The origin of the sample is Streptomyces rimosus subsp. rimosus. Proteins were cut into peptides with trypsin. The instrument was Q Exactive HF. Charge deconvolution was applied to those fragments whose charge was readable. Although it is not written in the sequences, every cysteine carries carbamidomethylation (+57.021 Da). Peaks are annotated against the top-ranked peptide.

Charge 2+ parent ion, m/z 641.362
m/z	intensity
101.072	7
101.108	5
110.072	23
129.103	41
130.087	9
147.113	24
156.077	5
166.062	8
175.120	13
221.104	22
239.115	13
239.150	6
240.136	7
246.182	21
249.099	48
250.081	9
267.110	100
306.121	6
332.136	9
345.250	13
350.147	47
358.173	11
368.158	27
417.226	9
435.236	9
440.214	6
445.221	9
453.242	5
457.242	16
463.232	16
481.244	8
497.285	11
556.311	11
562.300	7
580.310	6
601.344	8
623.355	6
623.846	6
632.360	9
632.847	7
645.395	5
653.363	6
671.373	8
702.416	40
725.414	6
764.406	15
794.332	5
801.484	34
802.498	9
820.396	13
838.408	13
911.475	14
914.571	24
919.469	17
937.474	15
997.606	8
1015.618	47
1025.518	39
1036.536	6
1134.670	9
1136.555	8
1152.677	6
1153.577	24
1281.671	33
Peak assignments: 147.113 y(1) +K, 246.182 y(2) +V, 345.250 y(3) +V, 645.395 y(6) +SNV, 702.416 y(7) +G, 801.484 y(8) +V, 914.571 y(9) +I, 1015.618 y(10) +T, 1152.677 y(11) +H, 267.110 b(2) +EH, 368.158 b(3) +T, 481.244 b(4) +I, 580.310 b(5) +V, 838.408 b(8) +GSN, 937.474 b(9) +V, 1036.536 b(10) +V, 129.103 y(1)-18, 130.087 y(1)-17, 997.606 y(10)-18, 1134.670 y(11)-18, 249.099 b(2)-18, 350.147 b(3)-18, 463.232 b(4)-18, 562.300 b(5)-18, 820.396 b(8)-18, 919.469 b(9)-18, 239.115 a(2), 632.360 precursor-18^2, 632.847 precursor-17^2, 358.173 int(VGSN), 101.108 imm(K), 110.072 imm(H)
Call: EHTIVGSNVVVK
ID confidence: confident
Also possible: nothing close
Modifications: none
Elemental formula: C56H96N16O18
Share of listed intensity explained: 66%
Bond coverage: 10 of 11
Protein match: D-glycero-alpha-D-manno-heptose 1-phosphate guanylyltransferase (hddC2, A0ABY3ZGF4)
Position in protein: 284-295
Measured neutral mass: 1280.709 Da
Order not fixed by the main ion series: S7-N8